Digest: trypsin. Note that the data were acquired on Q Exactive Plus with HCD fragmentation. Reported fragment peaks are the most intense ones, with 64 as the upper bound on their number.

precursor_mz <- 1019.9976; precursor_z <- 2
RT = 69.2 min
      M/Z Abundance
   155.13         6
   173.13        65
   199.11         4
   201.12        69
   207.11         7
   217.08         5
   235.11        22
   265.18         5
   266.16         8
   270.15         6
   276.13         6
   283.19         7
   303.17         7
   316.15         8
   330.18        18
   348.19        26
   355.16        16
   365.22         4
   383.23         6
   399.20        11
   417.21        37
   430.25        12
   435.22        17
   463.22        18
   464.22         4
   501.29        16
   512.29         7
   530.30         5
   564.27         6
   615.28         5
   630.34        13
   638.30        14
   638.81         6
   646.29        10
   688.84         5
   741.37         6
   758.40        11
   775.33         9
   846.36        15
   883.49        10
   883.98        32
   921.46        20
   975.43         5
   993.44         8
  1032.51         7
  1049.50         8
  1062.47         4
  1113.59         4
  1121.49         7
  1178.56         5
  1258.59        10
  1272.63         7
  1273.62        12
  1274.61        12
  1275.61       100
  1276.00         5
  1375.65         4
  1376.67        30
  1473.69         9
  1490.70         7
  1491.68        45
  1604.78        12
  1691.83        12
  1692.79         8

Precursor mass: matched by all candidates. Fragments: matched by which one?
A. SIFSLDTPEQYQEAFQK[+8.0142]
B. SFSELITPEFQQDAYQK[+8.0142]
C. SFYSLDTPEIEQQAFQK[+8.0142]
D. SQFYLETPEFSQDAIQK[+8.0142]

The answer is A.

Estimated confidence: 99%
Fragment assignments: 155.13: y1 | 173.13: a2 | 199.11: TP internal | 201.12: b2 | 207.11: FS-CO internal | 217.08: DT internal | 235.11: FS internal | 265.18: y2-H2O | 266.16: y2-NH3 | 276.13: FQ internal | 283.19: y2 | 316.15: SLD internal | 330.18: b3-H2O | 348.19: b3 | 355.16: PEQ internal | 417.21: b4-H2O | 430.25: y3 | 435.22: b4 | 463.22: FSLD internal | 501.29: y4 | 530.30: b5-H2O | 630.34: y5 | 638.30: y10^2+ | 646.29: PEQYQ internal | 688.84: y11^2+ | 741.37: y6-NH3 | 758.40: y6 | 775.33: PEQYQE internal | 921.46: y7 | 1032.51: y8-NH3 | 1049.50: y8 | 1178.56: y9 | 1258.59: y10-NH3 | 1275.61: y10 | 1376.67: y11 | 1473.69: y12-H2O | 1491.68: y12 | 1604.78: y13 | 1691.83: y14